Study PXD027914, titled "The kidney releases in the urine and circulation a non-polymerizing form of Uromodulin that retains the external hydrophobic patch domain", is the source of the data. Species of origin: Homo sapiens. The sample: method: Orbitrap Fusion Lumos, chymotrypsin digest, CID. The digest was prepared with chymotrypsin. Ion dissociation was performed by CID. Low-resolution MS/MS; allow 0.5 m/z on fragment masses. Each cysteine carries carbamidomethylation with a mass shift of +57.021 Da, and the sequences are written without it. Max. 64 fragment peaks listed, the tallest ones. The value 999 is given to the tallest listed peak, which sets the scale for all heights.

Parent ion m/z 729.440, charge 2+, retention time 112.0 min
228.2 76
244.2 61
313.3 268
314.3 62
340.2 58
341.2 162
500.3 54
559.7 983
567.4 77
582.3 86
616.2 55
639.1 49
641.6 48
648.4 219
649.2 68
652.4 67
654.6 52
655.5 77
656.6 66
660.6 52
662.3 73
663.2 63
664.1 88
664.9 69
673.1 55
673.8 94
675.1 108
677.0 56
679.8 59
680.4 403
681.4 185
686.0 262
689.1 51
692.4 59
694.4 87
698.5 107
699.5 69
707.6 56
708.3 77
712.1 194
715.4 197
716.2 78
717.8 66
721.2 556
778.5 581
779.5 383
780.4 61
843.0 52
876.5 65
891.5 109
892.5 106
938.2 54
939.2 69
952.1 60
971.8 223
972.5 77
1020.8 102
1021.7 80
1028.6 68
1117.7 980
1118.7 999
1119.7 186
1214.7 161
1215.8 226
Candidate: LGGLPELPVGPALPK
Estimated confidence: 0.99
Modifications: none
Elemental formula: C69H116N16O18
Explained intensity: 45%
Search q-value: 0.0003
Source protein: Agrin (AGRN, O00468)
Protein positions: 2016-2030
Neutral mass: 1456.865 Da
Peptide ends: one end was not made by the enzyme
Order not shown by the fragments: G10-L13, P14-K15
What each peak is: 559.7 (y11^2+), 1117.7 (y11), 778.5 (y8), 680.4 (b7), 313.3 (a4), 681.4 (y7), 341.2 (b4), 1214.7 (b13), 891.5 (y9), 1020.8 (y10), 664.1 (y14-H2O^2+), 582.3 (y6), 1021.7 (y10 iso1), 567.4 (b6), 228.2 (b3), 652.4 (a7), 876.5 (b9), 244.2 (y2), 340.2 (y3-NH3), 673.1 (y14^2+)